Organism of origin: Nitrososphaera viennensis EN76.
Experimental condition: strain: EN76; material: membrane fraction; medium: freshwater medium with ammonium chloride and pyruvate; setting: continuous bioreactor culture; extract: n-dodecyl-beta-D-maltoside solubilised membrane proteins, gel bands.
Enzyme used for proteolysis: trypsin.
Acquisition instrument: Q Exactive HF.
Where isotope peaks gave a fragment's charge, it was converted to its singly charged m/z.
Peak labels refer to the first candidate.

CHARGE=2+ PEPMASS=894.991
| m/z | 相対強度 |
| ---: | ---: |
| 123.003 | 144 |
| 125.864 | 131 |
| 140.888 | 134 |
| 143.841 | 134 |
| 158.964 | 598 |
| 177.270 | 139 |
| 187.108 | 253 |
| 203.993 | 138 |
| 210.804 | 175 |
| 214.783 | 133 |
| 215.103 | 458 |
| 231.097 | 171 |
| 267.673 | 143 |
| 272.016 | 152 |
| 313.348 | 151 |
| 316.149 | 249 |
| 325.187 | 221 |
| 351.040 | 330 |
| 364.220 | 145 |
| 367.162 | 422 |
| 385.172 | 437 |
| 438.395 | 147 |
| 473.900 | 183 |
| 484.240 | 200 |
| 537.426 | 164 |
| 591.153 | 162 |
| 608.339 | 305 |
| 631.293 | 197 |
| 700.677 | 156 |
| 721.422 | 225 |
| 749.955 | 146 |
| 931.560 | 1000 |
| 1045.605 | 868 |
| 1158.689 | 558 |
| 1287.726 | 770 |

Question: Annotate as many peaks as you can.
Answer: y5+ (608.339) | y6+ +I (721.422) | y8+ +PI (931.560) | y9+ +N (1045.605) | y10+ +I (1158.689) | y11+ +E (1287.726) | b2+ +DV (215.103) | b3+ +T (316.149) | b6+ +SVE (631.293) | b4-H2O+ (385.172) | b5-H2O+ (484.240) | a2+ (187.108) | int(INP) (325.187)

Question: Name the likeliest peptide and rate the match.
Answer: DVTSVEINPIIFNTVK
How sure: 99%

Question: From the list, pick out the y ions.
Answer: y5, y6, y8, y9, y10 and y11.

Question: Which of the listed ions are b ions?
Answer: b2, b3 and b6.

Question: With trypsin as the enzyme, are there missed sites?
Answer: Count: 0.